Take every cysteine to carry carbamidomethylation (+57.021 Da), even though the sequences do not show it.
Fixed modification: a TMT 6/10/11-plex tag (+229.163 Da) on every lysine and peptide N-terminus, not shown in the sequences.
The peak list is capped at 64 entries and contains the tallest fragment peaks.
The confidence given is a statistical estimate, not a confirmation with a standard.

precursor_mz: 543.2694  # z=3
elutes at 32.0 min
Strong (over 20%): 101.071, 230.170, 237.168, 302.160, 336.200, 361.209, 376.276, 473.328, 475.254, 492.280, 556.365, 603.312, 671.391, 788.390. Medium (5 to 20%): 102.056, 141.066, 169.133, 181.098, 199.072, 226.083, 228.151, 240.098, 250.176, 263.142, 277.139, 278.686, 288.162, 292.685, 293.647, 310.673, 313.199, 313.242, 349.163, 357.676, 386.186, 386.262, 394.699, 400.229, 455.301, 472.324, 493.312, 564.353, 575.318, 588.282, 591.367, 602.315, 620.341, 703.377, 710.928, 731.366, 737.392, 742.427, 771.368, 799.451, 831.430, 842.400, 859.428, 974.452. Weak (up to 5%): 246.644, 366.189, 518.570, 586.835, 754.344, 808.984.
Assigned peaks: imm Q (101.071); cleaved tag (230.170); y2^2 (237.168); y3-H3PO4^2 (278.686); y4-H3PO4^2 (336.200); b1 (361.209); y1 (376.276); y6-H3PO4^2 (400.229); y2 (473.328); b2 (475.254); y3-H3PO4 (556.365); a3 (575.318); b3 (603.312); y4-H3PO4 (671.391); a4 (703.377); b4 (731.366); y5-H3PO4 (742.427); b5-NH3 (771.368); b5 (788.390); y6-H3PO4 (799.451); a6 (831.430); b6-NH3 (842.400); b6 (859.428); b7 (974.452)
Peptide: MNQQGADT(ph)PK (99%)
PTMs: phosphorylation on T8 | Chemical formula: C59[13C]8H113N16[15N]2O24PS | Calculated mass: 1626.7843 Da | Error: +1.3 ppm | Share of listed intensity explained: 62% | Cleavages seen: 9 of 9 | Protein: SEC14-like protein 2 (Sec14l2, Q99J08) | Taxon: Mus musculus

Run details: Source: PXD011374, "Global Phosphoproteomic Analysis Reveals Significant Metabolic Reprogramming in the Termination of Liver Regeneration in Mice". Sample origin: Mus musculus. The digest was prepared with trypsin. Recorded with HCD fragmentation (instrument: Q Exactive Plus).